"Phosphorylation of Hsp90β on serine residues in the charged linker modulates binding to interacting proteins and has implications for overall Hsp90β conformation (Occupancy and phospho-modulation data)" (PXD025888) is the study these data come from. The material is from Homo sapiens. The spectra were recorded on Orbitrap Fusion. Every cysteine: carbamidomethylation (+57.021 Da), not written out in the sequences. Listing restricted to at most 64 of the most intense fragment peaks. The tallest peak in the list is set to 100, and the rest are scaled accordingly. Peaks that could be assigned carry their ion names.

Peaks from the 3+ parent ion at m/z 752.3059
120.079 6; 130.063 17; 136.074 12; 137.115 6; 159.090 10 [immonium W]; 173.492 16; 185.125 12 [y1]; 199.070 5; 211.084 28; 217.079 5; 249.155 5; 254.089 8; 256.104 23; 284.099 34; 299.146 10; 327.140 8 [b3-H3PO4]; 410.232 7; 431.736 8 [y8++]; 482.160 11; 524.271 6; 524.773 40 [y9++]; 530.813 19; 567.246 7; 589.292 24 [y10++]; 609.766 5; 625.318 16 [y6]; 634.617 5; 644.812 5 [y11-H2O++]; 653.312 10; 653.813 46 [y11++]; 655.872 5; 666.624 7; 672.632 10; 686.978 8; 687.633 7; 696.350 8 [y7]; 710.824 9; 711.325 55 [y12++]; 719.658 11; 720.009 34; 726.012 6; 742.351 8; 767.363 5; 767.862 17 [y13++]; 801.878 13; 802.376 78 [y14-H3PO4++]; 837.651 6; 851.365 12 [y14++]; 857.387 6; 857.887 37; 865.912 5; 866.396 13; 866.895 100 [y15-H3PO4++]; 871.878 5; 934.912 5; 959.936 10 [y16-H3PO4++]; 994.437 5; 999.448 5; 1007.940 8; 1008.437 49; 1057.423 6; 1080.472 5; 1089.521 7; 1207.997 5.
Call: AS[Phospho]WES[Phospho]LDEEWR[Label:13C(6)15N(4)]APQAGSR[Label:13C(6)15N(4)]
Estimated probability: 99%
Modified residues: phosphorylation on S2, phosphorylation on S5, a heavy SILAC label on R11 and a heavy SILAC label on R18 | Explained intensity: 46% | Bonds covered: 10 of 17 | Protein match: Cdc42 effector protein 1 (CDC42EP1, Q00587) | Position in protein: 349-366 | Observed mass: 2253.896 Da | Order not fixed by the main ion series: A1-E4, P13-S17